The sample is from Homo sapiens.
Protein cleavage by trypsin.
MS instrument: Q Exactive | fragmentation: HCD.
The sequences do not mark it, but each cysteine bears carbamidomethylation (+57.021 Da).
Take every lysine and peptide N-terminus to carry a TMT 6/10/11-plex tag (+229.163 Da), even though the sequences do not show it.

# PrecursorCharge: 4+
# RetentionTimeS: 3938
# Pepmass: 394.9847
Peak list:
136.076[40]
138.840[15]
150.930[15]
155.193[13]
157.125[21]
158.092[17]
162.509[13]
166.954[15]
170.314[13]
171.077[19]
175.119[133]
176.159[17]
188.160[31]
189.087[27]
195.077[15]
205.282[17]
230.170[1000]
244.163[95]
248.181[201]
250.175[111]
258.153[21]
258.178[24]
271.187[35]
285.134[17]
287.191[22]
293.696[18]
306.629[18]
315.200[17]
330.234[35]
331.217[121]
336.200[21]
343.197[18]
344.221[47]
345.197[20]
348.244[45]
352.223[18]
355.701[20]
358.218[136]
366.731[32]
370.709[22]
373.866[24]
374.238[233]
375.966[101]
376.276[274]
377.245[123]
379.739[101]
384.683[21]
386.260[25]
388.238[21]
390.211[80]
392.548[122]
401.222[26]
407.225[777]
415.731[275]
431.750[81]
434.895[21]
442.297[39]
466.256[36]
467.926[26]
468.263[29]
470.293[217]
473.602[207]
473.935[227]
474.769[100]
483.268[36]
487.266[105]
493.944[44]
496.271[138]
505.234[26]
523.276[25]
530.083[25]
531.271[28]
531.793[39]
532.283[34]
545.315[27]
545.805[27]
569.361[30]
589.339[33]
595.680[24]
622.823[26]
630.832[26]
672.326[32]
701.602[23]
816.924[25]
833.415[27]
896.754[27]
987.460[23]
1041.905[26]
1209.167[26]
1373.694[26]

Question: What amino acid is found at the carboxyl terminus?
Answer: That is lysine (K).

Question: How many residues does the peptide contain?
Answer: 9 residues.

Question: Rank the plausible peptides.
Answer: {"TRVEDTNRK": 0.99}

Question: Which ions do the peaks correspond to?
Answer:
376.276 → y1
374.238 → y4++
431.750 → y5++
496.271 → y6++
545.805 → y7++
331.217 → b1
244.163 → b2++
293.696 → b3++
358.218 → b4++
415.731 → b5++
466.256 → b6++
523.276 → b7++
401.222 → b8+++
258.178 → y2-NH3++
315.200 → y3-NH3++
487.266 → y6-H2O++
470.293 → b2-NH3
569.361 → b3-NH3
230.170 → whole tag